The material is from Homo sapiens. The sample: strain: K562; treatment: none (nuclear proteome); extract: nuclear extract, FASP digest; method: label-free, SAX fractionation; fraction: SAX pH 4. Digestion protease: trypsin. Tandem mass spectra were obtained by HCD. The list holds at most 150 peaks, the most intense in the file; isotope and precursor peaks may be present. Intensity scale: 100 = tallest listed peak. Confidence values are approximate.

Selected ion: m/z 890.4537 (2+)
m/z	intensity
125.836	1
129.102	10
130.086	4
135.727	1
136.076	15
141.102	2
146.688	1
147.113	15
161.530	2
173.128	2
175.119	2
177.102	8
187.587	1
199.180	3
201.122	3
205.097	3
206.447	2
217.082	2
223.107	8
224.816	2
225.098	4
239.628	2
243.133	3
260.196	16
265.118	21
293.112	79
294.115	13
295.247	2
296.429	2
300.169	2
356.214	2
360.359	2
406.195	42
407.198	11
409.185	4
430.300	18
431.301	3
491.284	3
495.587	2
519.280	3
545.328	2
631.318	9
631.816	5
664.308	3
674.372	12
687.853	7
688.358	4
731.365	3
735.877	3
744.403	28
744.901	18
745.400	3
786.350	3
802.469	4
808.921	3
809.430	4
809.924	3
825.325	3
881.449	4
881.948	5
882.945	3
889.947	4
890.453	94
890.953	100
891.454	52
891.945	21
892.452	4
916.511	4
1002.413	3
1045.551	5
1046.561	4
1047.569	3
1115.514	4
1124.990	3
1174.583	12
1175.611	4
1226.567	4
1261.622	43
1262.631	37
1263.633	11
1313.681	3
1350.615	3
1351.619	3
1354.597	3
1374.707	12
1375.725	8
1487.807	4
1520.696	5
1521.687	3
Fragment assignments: 147.11 = y_1 +K, 260.20 = y_2 +I, 430.30 = y_4 +GI, 545.33 = y_5 +N[+0.9840], 674.37 = y_6 +E, 802.47 = y_7 +K, 916.51 = y_8 +N, 1045.55 = y_9 +E, 1174.58 = y_10 +E, 1261.62 = y_11 +S, 631.32 = y_11^2, 1374.71 = y_12 +L, 687.85 = y_12^2, 1487.81 = y_13 +L, 744.40 = y_13^2, 808.92 = y_14^2 +E, 293.11 = b_2 +YE, 406.20 = b_3 +L, 519.28 = b_4 +L, 1350.62 = b_11, 1520.70 = b_13 +GI, 129.10 = y_1-H2O, 130.09 = y_1-NH3, 735.88 = y_13-NH3^2, 265.12 = a_2, 491.28 = a_4, 881.45 = parent-H2O^2, 881.95 = parent-NH3^2, 890.45 = parent^2, 173.13 = int(LS-CO), 201.12 = int(LS), 217.08 = int(SE), 243.13 = int(EL), 136.08 = immonium Y, 294.12 = b_2+i, 407.20 = b_3+i, 431.30 = y_4+i, 631.82 = y_11^2+i, 688.36 = y_12^2+i, 744.90 = y_13^2+i, 745.40 = y_13^2+2i, 890.95 = parent^2+i, 891.45 = parent^2+2i, 1046.56 = y_9+i, 1047.57 = y_9+2i, 1262.63 = y_11+i, 1263.63 = y_11+2i, 1351.62 = b_11+i, 1521.69 = b_13+i
Interpretation: YELLSEENKEN[+0.9840]GIIK
Chance of being right: 0.99
Modified residues: deamidation on N11; Elemental formula: C78H126N18O29; Calculated monoisotopic mass: 1778.8938 Da; Mass error: -0.5 ppm; Backbone bonds with an ion: 13 of 14; Protein match: Bromodomain adjacent to zinc finger domain protein 1A (BAZ1A, Q9NRL2); Position in protein: 1015-1029; Protein's organism: Homo sapiens